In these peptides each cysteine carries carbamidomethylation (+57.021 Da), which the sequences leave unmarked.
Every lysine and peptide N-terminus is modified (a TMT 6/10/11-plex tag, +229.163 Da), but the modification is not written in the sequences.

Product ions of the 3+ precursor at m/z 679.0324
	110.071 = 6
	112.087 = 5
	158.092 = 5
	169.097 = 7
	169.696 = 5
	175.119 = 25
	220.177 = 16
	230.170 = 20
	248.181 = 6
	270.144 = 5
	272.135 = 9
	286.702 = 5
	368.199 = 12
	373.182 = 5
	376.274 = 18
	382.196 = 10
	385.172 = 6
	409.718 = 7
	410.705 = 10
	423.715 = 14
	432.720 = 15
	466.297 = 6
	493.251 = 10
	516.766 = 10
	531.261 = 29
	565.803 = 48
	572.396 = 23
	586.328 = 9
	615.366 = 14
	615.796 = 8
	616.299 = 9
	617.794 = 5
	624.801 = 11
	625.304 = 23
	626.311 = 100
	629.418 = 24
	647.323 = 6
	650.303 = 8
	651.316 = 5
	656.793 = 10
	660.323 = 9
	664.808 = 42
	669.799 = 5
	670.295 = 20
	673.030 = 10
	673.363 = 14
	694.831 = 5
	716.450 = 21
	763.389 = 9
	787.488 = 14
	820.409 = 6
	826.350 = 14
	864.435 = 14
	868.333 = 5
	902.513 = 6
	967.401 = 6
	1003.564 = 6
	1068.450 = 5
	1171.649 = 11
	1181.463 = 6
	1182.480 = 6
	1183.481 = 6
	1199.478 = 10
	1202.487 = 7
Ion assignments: y1 at 376.274; y3 at 572.396; y3^2+ at 286.702; y4 at 629.418; y5 at 716.450; y6 at 787.488; y7 at 902.513; y8 at 1003.564; y10 at 1171.649; y10^2+ at 586.328; b2 at 466.297; b4 at 763.389; b4^2+ at 382.196; b5 at 864.435; b5^2+ at 432.720; b7^2+ at 516.766; b9^2+ at 624.801; b10^2+ at 660.323; b5-18^2+ at 423.715; b9-18^2+ at 615.796; b10-18^2+ at 651.316; b11-18^2+ at 694.831; prec-18^3+ at 673.030; internal TPA at 270.144; internal PATD at 385.172; H immonium at 110.071; whole tag at 230.170; b9-18^2+ isotope at 616.299; prec-18^3+ isotope at 673.363
Matches: {"VHCHTPATDASGPVK": "99%"}
Modifications: only the fixed ones
Calculated mass: 2034.0722 Da
Explained intensity: 39%
Bond coverage: 10 of 14
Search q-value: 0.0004
Protein: Dissimilatory-type sulfite reductase subunit beta (dsrB, A0A6P1ZKV4)
Species: Oceanidesulfovibrio marinus
Precursor neutral mass: 2034.075 Da
Termini: one end was not made by the enzyme

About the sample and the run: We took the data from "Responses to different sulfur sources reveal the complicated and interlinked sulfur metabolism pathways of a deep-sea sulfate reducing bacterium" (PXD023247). Material from Oceanidesulfovibrio marinus was analysed. Digestion was done with trypsin. Setup: Q Exactive Plus, HCD.